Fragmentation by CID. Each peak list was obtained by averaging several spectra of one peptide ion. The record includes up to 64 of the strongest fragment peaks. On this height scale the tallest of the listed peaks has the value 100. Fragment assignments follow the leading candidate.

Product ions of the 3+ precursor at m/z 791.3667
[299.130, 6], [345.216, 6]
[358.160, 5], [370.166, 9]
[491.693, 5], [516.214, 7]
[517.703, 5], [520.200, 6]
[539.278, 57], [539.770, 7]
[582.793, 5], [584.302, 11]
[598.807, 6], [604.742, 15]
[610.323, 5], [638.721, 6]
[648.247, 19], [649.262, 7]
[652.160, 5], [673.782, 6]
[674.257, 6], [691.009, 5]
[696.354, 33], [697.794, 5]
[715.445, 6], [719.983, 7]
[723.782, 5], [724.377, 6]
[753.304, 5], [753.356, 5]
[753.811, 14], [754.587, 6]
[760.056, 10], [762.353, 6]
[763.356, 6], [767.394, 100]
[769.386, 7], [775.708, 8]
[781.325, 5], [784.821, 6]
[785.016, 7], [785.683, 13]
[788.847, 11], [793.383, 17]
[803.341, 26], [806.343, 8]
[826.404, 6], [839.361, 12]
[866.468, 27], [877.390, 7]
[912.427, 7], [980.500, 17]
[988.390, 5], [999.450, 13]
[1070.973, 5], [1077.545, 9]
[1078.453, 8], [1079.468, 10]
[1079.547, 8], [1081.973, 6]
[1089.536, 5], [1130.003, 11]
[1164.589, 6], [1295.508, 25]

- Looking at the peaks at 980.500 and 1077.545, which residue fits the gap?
  The match is proline (P): gap 97.045, residue mass 97.053.

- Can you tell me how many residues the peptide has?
  Residues: 21.

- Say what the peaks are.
  299.130  internal SPN
345.216  y(3)
539.278  y(10)^2
582.793  y(11)^2
604.742  b(10)^2
648.247  b(11)^2
696.354  y(6)
719.983  y(19)^3
753.811  b(13)^2
762.353  b(6)
767.394  y(7)
785.683  prec-NH3^3
803.341  b(14)^2
866.468  y(8)
877.390  b(7)
980.500  y(9)
999.450  y(18)^2
1070.973  y(19)-NH3^2
1077.545  y(10)
1079.468  y(19)^2
1130.003  y(20)^2
1164.589  y(11)
1295.508  b(11)

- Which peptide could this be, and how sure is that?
  - ITC[+57.0215]C[+57.0215]KVN[+0.9840]TDDSPNVASTYGIR	almost certain, 99%